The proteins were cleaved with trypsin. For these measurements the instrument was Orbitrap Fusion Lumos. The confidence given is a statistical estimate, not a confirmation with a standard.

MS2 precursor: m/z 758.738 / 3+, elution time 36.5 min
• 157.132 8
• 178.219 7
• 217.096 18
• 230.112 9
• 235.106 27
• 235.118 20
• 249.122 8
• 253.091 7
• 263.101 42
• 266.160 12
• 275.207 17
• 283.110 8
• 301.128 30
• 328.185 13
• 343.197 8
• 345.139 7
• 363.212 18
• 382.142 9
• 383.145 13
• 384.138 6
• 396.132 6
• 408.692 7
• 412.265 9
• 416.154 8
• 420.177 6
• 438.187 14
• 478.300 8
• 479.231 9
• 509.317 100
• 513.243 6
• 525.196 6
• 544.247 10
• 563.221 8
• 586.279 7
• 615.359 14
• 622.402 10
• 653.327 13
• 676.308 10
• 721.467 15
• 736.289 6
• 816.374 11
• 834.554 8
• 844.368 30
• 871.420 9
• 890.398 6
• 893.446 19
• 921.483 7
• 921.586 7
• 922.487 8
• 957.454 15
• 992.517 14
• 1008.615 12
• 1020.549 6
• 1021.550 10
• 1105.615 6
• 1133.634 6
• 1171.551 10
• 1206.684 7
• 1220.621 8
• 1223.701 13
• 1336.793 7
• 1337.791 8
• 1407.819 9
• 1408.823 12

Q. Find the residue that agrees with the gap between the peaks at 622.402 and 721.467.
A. The separation is 99.065, consistent with valine (V) at residue mass 99.068.

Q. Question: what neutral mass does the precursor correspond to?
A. Neutral mass: 2273.192 Da; formula: (m/z − 1.00728) × 3.

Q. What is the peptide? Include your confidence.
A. FDFDTQIALTNSSIVIPHKK (confident, 99%)

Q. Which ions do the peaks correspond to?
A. 275.21 (y2 +KK), 412.27 (y3 +H), 509.32 (y4 +P), 622.40 (y5 +I), 721.47 (y6 +V), 834.55 (y7 +I), 921.59 (y8 +S), 1008.62 (y9 +S), 1223.70 (y11 +TN), 1336.79 (y12 +L), 1407.82 (y13 +A), 263.10 (b2 +FD), 525.20 (b4 +FD), 1206.68 (y11-17), 736.29 (b6-18), 235.11 (a2), 343.20 (int(TQI)), 345.14 (int(DTQ)), 363.21 (int(PHK)), 1337.79 (y12 13C), 1408.82 (y13 13C)

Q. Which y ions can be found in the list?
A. y2, y3, y4, y5, y6, y7, y8, y9, y11, y12 and y13.

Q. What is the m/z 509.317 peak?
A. That's y4 at m/z 509.317, in other words the last 4 residues (PHKK), charge 1+.

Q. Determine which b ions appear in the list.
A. b2 and b4.

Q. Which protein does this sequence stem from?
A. Cytochrome C oxidase Cbb3 (Fjoh_2540, A5FGU4), residues 102 to 121.